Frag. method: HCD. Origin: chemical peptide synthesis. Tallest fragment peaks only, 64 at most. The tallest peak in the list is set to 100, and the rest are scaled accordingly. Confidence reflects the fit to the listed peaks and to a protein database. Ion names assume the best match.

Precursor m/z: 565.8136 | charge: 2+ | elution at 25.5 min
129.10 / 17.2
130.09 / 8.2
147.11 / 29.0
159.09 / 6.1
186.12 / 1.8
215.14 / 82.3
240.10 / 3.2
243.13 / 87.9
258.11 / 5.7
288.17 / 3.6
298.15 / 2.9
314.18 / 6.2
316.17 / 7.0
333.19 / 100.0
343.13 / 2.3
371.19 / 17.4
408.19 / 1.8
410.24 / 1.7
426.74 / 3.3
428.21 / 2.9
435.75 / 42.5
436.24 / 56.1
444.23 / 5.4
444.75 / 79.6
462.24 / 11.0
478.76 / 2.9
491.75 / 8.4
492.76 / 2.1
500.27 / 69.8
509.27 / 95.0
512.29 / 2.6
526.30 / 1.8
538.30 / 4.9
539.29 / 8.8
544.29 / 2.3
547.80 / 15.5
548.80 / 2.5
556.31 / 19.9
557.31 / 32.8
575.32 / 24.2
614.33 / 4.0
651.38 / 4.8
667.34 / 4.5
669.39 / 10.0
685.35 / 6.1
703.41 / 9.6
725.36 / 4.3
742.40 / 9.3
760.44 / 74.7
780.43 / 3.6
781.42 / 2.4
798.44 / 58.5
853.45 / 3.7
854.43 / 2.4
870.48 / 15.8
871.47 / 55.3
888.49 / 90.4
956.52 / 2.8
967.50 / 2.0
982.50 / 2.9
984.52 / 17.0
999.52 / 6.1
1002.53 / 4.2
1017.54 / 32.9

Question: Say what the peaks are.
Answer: 147.11 [y1] | 333.19 [y2] | 462.24 [y3] | 575.32 [y4] | 703.41 [y5] | 760.44 [y6] | 888.49 [y7] | 444.75 [y7++] | 1017.54 [y8] | 509.27 [y8++] | 243.13 [b2] | 371.19 [b3] | 428.21 [b4] | 556.31 [b5] | 669.39 [b6] | 798.44 [b7] | 984.52 [b8] | 492.76 [b8++] | 129.10 [y1-H2O] | 130.09 [y1-NH3] | 316.17 [y2-NH3] | 444.23 [y3-H2O] | 870.48 [y7-H2O] | 871.47 [y7-NH3] | 435.75 [y7-H2O++] | 436.24 [y7-NH3++] | 999.52 [y8-H2O] | 500.27 [y8-H2O++] | 538.30 [b5-H2O] | 539.29 [b5-NH3] | 651.38 [b6-H2O] | 780.43 [b7-H2O] | 781.42 [b7-NH3] | 215.14 [a2] | 956.52 [a8] | 557.31 [precursor-NH3++] | 186.12 [internal GK] | 240.10 [internal EQ-H2O] | 258.11 [internal EQ] | 314.18 [internal QGK] | 159.09 [imm W]

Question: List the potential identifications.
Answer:
#1 IEQGKLEWK | 99%